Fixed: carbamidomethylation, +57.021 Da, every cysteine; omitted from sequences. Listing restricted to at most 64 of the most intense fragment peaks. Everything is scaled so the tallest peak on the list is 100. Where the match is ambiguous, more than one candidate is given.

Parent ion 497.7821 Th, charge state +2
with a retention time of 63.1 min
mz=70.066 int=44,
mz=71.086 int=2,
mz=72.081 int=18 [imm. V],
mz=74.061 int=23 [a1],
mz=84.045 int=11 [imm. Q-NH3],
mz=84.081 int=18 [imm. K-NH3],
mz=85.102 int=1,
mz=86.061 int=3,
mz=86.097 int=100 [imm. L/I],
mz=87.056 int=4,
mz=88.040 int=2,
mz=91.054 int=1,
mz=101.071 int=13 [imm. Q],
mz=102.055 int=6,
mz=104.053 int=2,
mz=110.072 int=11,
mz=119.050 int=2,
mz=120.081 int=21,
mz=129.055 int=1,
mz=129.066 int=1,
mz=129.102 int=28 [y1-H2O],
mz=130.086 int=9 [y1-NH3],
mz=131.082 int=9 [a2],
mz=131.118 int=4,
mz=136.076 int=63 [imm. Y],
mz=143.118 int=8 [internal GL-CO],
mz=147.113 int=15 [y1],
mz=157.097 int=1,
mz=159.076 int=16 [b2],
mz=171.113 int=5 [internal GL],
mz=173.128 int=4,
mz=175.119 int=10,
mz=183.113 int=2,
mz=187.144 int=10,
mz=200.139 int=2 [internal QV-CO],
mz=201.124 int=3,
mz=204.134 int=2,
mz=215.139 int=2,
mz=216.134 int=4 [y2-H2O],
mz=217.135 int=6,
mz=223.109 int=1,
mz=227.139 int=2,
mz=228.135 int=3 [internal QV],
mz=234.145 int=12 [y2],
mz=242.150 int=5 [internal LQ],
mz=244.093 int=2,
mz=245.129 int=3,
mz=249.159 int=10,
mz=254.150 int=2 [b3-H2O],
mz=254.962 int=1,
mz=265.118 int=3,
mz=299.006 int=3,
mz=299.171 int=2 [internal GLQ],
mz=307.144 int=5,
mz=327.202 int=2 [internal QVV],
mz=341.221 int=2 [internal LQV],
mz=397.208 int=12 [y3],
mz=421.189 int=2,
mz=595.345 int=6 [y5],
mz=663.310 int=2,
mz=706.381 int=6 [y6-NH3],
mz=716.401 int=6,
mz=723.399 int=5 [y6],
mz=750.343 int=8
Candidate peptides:
- TGLQVVYSK (0.99)
Mods: none | Elemental formula: C45H75N11O14 | Precursor error: +0.2 ppm | Explained intensity: 67% | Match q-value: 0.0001 | Precursor neutral mass: 993.550 Da | Stretches of unproven order: T1-G2

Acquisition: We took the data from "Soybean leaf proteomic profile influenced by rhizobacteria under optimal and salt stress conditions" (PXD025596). The specimen is from Glycine max. Recorded for this sample: material: leaf; setting: growth chamber, vermiculite; time: 28 days after planting. The digest was prepared with trypsin. Source instrument: Q Exactive HF.